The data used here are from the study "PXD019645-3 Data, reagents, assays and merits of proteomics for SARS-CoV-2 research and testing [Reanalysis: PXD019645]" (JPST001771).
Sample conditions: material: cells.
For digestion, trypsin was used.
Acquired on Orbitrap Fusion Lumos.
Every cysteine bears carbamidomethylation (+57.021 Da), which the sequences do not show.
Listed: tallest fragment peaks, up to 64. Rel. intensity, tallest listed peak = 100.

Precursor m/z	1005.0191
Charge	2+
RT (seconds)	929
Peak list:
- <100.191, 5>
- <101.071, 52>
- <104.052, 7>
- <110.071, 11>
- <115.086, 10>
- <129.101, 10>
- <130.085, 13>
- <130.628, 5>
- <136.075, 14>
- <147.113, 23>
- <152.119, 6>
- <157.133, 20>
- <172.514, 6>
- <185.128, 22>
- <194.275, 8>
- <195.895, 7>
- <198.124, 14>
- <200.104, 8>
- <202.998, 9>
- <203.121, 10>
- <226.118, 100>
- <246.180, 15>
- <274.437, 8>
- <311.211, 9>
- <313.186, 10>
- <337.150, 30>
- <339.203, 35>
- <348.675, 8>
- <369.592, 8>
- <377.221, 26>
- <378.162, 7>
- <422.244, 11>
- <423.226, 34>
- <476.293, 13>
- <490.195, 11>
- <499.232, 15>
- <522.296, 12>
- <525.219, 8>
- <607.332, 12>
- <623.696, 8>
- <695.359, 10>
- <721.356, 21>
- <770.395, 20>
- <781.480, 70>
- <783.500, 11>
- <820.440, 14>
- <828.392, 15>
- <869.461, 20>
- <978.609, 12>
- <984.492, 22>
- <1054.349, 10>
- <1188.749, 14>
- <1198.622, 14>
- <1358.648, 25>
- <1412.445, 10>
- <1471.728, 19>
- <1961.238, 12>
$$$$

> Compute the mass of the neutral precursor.
2008.024 Da, obtained as 2 × (m/z − 1.00728).

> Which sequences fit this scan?
LAQPQICTIDVYMVMVK
Estimated probability: 0.99

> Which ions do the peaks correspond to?
y1	147.113
y2	246.180
y3	377.221
y4	476.293
y5	607.332
y6	770.395
y7	869.461
y8	984.492
y10	1198.622
y11	1358.648
y12	1471.728
b2	185.128
b3	313.186
y1-18	129.101
y1-17	130.085
a2	157.133
internal PQI	339.203
internal DVY	378.162
internal CTID	490.195
internal PQIC	499.232
internal YMVM	525.219
imm Q	101.071
imm M	104.052
imm Y	136.075